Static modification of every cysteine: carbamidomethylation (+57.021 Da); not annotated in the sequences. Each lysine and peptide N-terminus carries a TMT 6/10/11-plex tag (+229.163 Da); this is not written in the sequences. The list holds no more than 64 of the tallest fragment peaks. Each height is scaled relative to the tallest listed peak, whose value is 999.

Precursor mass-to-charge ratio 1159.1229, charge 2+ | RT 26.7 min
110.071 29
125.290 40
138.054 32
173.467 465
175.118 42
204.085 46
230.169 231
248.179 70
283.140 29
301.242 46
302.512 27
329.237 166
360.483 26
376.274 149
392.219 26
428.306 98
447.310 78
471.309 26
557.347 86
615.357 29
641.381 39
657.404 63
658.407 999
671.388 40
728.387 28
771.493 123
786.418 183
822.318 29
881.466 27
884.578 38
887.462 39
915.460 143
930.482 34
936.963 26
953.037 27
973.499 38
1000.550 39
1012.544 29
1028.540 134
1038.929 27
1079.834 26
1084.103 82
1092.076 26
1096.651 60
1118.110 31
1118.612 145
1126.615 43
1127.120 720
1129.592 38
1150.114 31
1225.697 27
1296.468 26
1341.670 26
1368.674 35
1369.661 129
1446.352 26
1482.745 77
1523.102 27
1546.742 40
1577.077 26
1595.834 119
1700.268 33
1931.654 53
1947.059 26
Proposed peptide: VVENDELEM(+15.99)EIIPNAK
Match confidence: almost certain
Modifications: oxidation on M9 | Calculated monoisotopic mass: 2316.2289 Da | Matched intensity: 68% | Bonds covered: 12 of 15 | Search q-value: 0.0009 | Organism: Chaetomium thermophilum | Observed mass: 2316.231 Da
Peak annotations: {"y1": 376.274, "y2": 447.310, "y4": 658.407, "y5": 771.493, "y6": 884.578, "b1": 329.237, "b2": 428.306, "b3": 557.347, "b4": 671.388, "b5": 786.418, "b6": 915.460, "b7": 1028.540, "b11": 1546.742, "y4-NH3": 641.381, "y8-CH4SO": 1096.651, "y9-CH4SO": 1225.697, "y14-NH3 2+": 936.963, "b10-CH4SO": 1369.661, "b11-CH4SO": 1482.745, "b12-CH4SO": 1595.834, "a1": 301.242, "a6": 887.462, "a7": 1000.550, "precursor-CH4SO 2+": 1127.120, "precursor-H2O 2+": 1150.114, "int PNA": 283.140, "whole tag": 230.169}

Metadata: The sample was prepared from Thermochaetoides thermophila. Mycelium ground in liquid nitrogen, phenol extraction, trypsin digestion, TMT-10plex labelling, high-pH reversed-phase fractionation; HILIC glycopeptide enrichment with PNGase F deglycosylation; nanoLC-MS/MS data-dependent acquisition on Orbitrap. Recorded for this sample: strain: CGMCC 3.17990; material: mycelium; medium: CCM medium; time: 3 days growth; temperature: 30, 50 and 55 °C mixed in one TMT set; fraction: 6. Proteins were digested with trypsin. Instrument = Q Exactive Plus; fragmentation = HCD.